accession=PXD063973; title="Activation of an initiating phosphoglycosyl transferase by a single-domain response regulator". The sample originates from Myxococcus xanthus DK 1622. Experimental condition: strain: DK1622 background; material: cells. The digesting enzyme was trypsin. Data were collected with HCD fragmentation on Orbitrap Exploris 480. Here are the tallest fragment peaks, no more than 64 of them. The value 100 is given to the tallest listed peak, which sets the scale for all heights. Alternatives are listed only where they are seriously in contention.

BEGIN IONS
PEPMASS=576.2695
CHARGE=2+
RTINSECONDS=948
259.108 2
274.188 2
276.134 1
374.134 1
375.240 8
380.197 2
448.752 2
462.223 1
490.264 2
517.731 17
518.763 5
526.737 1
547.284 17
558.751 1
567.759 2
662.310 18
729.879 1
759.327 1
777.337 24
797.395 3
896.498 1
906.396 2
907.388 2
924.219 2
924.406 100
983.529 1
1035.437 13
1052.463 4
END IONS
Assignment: VQFDDGDTVR (prob. 0.99)
Modifications: none
Calculated mass: 1150.5255 Da
Mass error: -0.9 ppm
Matched intensity: 90%
Bonds covered: 8 of 9
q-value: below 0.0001
Protein match: Transcription termination/antitermination protein NusG (nusG, Q1D7U8)
Protein positions: 123-132
Protein's organism: Myxococcus xanthus
Order not fixed by the main ion series: V9-R10
Identified fragments: 274.188 (y2) | 375.240 (y3) | 490.264 (y4) | 547.284 (y5) | 662.310 (y6) | 777.337 (y7) | 924.406 (y8) | 1052.463 (y9) | 526.737 (y9^2) | 759.327 (y7-18) | 906.396 (y8-18) | 1035.437 (y9-17) | 517.731 (y9-18^2) | 567.759 (precursor-17^2) | 276.134 (QF internal)